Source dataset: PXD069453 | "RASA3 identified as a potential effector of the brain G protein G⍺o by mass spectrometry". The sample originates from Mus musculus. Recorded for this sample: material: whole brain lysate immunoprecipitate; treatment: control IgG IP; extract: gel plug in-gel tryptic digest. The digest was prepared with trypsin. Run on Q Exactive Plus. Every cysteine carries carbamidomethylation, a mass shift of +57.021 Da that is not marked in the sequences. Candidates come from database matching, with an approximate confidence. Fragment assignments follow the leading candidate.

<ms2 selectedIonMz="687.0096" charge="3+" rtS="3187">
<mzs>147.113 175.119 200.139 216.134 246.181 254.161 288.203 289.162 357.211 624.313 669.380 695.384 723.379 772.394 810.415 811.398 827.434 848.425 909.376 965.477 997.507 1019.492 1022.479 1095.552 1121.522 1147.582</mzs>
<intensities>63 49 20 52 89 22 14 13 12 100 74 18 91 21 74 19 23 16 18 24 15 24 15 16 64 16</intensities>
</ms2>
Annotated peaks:
147.11 y1 +K
246.18 y2 +V
848.43 y7
1121.52 y10 +GDT
811.40 y15 2+
254.16 b2 +RP
624.31 b6
723.38 b7 +V
810.42 b8 +S
357.21 y3-H2O
695.38 a7
216.13 internal SK
Possible identities: {"RPSPGEVSKGDTMENVEVK": 0.99}
Molecular formula: C85H143N25O32S
Theoretical neutral mass: 2058.0052 Da
Share of listed intensity explained: 64%
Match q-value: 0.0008
Neutral mass: 2058.007 Da
Residues the ladder does not order: R1-P2, S3-P4, G5-E6, G10-T12, M13-E17